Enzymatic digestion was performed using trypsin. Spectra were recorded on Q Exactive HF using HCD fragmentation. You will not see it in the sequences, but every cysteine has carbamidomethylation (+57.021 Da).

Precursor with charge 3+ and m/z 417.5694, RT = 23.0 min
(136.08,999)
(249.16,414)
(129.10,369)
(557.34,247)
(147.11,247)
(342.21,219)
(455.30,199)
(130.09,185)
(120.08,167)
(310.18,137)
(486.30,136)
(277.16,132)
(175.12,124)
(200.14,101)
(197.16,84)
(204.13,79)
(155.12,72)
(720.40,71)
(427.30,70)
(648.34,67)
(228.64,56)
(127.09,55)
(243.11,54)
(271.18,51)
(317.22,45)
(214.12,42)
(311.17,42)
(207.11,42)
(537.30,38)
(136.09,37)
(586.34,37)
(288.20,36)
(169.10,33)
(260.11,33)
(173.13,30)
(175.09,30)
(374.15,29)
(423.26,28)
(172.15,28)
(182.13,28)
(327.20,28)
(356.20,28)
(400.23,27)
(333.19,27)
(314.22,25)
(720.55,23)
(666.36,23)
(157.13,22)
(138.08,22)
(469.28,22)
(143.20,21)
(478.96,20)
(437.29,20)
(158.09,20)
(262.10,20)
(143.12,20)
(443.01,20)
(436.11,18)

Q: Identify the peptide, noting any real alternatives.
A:
1) KAAALMQNLYK (confidence 0.99)

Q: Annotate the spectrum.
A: 147.11 y1, 310.18 y2, 423.26 y3, 537.30 y4, 333.19 y5++, 200.14 b2, 271.18 b3, 342.21 b4, 455.30 b5, 586.34 b6, 129.10 y1-H2O, 130.09 y1-NH3, 648.34 y5-NH3, 182.13 b2-H2O, 127.09 b3-H2O++, 437.29 b5-H2O, 172.15 a2, 314.22 a4, 427.30 a5, 214.12 int AAA, 243.11 int QN, 249.16 int LY-CO, 260.11 int MQ, 277.16 int LY, 327.20 int AAAL, 356.20 int QNL, 374.15 int MQN, 136.08 imm. Y

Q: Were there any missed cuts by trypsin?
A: Cleavage was missed after K1, for a total of 1.

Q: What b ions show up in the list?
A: b2, b3, b4, b5 and b6.

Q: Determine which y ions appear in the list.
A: y1, y2, y3, y4 and y5.